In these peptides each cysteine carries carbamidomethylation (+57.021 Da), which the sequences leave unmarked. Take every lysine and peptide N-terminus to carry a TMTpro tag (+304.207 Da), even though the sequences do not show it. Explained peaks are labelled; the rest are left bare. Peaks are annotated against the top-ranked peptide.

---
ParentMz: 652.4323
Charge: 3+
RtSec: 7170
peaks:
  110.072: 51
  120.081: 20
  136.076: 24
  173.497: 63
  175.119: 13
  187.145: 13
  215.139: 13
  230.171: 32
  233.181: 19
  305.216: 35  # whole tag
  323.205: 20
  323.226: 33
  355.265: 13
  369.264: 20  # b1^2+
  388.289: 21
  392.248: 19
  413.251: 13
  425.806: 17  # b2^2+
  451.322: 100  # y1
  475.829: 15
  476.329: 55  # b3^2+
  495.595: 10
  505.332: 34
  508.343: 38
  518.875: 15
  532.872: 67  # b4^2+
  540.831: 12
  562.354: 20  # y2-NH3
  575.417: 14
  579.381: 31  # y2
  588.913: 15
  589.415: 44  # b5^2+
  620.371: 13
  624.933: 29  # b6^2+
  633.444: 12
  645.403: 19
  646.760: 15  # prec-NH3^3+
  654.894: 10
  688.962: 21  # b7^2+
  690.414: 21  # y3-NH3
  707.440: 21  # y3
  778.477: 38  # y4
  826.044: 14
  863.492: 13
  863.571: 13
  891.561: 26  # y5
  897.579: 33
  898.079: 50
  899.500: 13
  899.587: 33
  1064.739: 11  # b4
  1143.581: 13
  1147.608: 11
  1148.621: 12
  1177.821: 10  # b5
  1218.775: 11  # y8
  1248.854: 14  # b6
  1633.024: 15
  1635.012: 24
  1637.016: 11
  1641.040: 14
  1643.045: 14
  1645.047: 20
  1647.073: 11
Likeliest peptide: KLTLLAQQK
Estimated probability: 0.99
PTMs: only the fixed ones; Elemental formula: C71[13C]21H162N16[15N]6O22; Calculated mass: 1954.2761 Da; Precursor error: -0.5 ppm; Share of listed intensity explained: 41%; Cleavages seen: 8 of 8; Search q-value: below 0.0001; Source protein: Long-chain-fatty-acid--CoA ligase 4 (Acsl4, Q9QUJ7); Residues: 622-630; Protein's organism: Mus musculus; Measured neutral mass: 1954.275 Da; Order not shown by the fragments: none

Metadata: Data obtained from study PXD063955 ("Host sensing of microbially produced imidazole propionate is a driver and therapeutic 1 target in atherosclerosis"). Organism of origin: Mus musculus. Digestion: trypsin. Instrument = Orbitrap Fusion; fragmentation = HCD.